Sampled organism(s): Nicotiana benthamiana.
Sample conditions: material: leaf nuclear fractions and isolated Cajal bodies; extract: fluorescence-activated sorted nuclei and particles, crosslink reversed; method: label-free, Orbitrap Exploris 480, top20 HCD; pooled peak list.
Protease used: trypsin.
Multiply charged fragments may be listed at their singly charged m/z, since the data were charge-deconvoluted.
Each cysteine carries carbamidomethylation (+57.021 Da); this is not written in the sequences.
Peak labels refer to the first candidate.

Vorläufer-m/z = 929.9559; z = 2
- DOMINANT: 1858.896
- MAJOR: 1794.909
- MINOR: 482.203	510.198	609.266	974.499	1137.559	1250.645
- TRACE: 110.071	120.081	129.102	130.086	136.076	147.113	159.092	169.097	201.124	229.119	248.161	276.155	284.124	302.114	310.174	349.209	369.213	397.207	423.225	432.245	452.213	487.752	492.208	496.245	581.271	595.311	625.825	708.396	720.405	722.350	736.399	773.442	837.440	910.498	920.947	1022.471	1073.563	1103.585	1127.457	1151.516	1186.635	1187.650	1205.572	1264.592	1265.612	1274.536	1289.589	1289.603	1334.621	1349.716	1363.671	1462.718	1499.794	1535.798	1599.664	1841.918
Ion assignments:
y1: 147.113
y2: 248.161
y3: 349.209
y4: 496.245
y5: 595.311
y6: 708.396
y7: 837.440
y8: 974.499
y8^2+: 487.752
y9: 1137.559
y10: 1250.645
y10^2+: 625.825
y11: 1349.716
y12: 1535.798
b4: 510.198
b5: 609.266
b6: 722.350
b8: 1022.471
b9: 1151.516
b10: 1264.592
b11: 1363.671
y1-18: 129.102
y1-17: 130.086
y4-64: 432.245
y7-64: 773.442
y8-64: 910.498
y9-64: 1073.563
a4: 482.203
a5: 581.271
precursor-18^2+: 920.947
precursor: 1858.896
imm H: 110.071
imm Y: 136.076
imm W: 159.092
Call: (pyro)-QPDWVIYHELVM(ox)TTK [near certain]
Formula: C86H127N19O25S | Share of listed intensity explained: 70% | Backbone bonds with an ion: 12 of 14 | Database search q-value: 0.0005 | Neutral mass: 1857.897 Da